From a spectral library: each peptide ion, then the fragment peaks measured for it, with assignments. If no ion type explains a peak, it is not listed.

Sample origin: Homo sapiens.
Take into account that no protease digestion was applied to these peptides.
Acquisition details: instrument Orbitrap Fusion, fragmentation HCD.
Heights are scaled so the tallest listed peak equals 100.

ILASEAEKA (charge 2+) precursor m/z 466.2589
84.044 9 E-H2O immonium
84.080 16 K-NH3 immonium
86.096 100 L/I immonium
102.055 7 E immonium
157.133 4 int. LA-CO
159.076 3 int. AS
185.128 4 int. LA
199.180 45 a2
201.087 7 int. EA
201.123 4 y2-NH3
217.082 5 int. SE
218.150 11 y2
227.175 32 b2
240.134 10 int. EK-H2O
258.145 3 int. EK
270.109 6 int. ASE-H2O
288.119 6 int. ASE
298.212 3 b3
329.182 4 y3-H2O
347.192 6 y3
359.156 4 int. ASEA
418.229 6 y4
421.734 3 b8 2+
457.254 5 prec-H2O 2+
457.752 5 prec-H2O 2+ 13C
547.271 3 y5
616.295 2 y6-H2O
634.304 13 y6
687.331 2 y7-H2O
705.340 75 y7
818.423 19 y8
Confidence: 99%

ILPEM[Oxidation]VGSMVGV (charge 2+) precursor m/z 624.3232
104.053 18 M immonium
118.086 32 y1
157.097 16 y2-H2O
175.108 100 y2
199.181 19 a2
227.103 21 int. PE
227.176 22 b2
274.177 33 y3
276.102 7 int. GSM
374.139 61 int. PEM[Oxidation]
375.170 8 int. VGSM
473.207 28 int. PEM[Oxidation]V
530.228 12 int. PEM[Oxidation]VG
549.272 31 y6
600.307 10 b5
615.319 16 prec-H2O 2+
617.261 15 int. PEM[Oxidation]VGS
648.339 16 y7
699.375 43 b6
825.419 13 b8-H2O
843.428 23 b8
956.460 11 b9-H2O
974.469 76 b9
1021.472 9 y10
1073.537 97 b10
1130.558 22 b11
Confidence: 99%

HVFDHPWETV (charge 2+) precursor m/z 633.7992
110.071 100 H immonium
118.086 8 y1
120.081 10 F immonium
159.092 10 W immonium
201.123 7 y2-H2O
209.140 70 a2
219.134 16 y2
235.119 6 int. HP
237.135 59 b2
253.093 7 int. DH
256.145 26 int. PW-CO
284.140 32 int. PW
318.649 9 b5 2+
366.193 13 b3-H2O
400.163 22 int. FDH
413.184 21 int. PWE
460.215 14 b7 2+
499.232 36 b4
514.232 8 int. PWET
524.737 28 b8 2+
566.258 11 b9-H2O 2+
575.262 21 b9 2+
608.297 27 a5
624.797 16 prec-H2O 2+
631.312 28 y5
636.292 61 b5
919.423 8 b7
1030.469 26 y8
1048.469 12 b8
1129.537 11 y9
Confidence: 99%

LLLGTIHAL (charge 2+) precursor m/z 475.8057
86.096 100 L/I immonium
110.071 20 H immonium
132.102 11 y1
143.118 2 int. LG-CO
171.113 2 int. LG
181.108 3 int. HA-CO
185.129 3 y2-H2O
199.181 49 a2
209.104 9 int. HA
223.156 2 int. IH-CO
227.176 37 b2
251.151 4 int. IH
254.150 2 int. LGT-H2O
272.161 3 int. LGT
322.188 2 y3-H2O
340.198 14 y3
340.260 3 b3
352.198 2 int. TIH
362.722 5 y7 2+
409.220 4 int. GTIH
453.283 2 y4
466.801 5 prec-H2O 2+
554.331 2 y5
593.342 8 y6-H2O
611.352 19 y6
706.424 4 y7-H2O
724.435 54 y7
837.519 5 y8
Confidence: 99%